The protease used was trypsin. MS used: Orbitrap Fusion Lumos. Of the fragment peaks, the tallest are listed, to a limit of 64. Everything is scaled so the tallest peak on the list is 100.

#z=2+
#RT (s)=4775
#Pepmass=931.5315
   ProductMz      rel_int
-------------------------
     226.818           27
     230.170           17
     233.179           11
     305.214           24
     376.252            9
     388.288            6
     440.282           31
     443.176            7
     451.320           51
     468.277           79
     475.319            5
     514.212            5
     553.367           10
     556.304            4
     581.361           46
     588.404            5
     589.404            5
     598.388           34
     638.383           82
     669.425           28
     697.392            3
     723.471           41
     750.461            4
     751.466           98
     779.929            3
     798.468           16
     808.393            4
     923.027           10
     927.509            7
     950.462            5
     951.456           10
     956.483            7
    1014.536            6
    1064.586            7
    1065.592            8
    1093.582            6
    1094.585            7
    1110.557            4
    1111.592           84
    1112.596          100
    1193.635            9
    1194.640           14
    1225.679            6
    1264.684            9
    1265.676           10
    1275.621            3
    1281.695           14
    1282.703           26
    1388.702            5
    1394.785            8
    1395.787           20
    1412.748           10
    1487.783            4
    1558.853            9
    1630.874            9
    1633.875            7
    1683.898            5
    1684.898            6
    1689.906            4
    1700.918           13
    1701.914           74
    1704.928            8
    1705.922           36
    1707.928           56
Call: [+304.2071]-YLGLPSEEAFK[+304.2071]
Match probability: 99%
Precursor error: +0.1 ppm; Explained intensity: 65%; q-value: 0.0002; Observed mass: 1861.048 Da
Ions assigned: 305.214 -> cleaved tag, 440.282 -> a1, 443.176 -> internal PSEE, 451.320 -> y1, 468.277 -> b1, 514.212 -> internal PSEEA, 553.367 -> a2, 556.304 -> y7(2+), 581.361 -> b2, 598.388 -> y2, 638.383 -> b3, 669.425 -> y3, 723.471 -> a4, 751.466 -> b4, 798.468 -> y4, 927.509 -> y5, 1014.536 -> y6, 1064.586 -> b7, 1065.592 -> b7 isotope, 1093.582 -> y7-H2O, 1094.585 -> y7-H2O isotope, 1111.592 -> y7, 1112.596 -> y7 isotope, 1193.635 -> b8, 1264.684 -> b9, 1265.676 -> b9 isotope, 1281.695 -> y9, 1394.785 -> y10